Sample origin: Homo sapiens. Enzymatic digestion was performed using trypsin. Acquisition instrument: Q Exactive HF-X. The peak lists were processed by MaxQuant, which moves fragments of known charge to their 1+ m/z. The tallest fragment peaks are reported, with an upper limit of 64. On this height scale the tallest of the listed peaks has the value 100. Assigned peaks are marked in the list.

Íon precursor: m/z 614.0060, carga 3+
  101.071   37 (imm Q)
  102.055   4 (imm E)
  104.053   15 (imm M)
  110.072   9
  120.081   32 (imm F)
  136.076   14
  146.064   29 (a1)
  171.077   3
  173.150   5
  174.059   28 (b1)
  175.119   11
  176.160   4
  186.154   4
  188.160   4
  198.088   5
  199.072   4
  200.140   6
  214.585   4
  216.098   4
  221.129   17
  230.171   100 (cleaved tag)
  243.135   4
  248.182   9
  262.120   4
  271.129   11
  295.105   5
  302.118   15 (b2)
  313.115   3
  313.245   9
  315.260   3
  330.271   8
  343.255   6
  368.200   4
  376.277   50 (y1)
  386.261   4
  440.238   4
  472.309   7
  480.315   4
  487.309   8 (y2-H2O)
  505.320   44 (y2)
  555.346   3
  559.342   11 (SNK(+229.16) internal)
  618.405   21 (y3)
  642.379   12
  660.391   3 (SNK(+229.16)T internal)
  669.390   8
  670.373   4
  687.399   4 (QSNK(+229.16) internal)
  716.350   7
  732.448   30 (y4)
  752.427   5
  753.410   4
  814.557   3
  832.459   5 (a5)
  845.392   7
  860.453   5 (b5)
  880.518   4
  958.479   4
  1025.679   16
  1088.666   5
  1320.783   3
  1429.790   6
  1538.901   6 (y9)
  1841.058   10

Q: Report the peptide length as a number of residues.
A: Number of residues: 11.

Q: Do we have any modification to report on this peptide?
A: Yes, this peptide carries acetylation on the N-terminus, a TMT 6/10/11-plex tag on K5 and a TMT 6/10/11-plex tag on K11.

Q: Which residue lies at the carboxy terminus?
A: K = lysine.

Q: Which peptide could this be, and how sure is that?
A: (+42.01)-MQSNK(+229.16)TFNLEK(+229.16) (confidence 0.99)

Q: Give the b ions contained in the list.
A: b1, b2 and b5.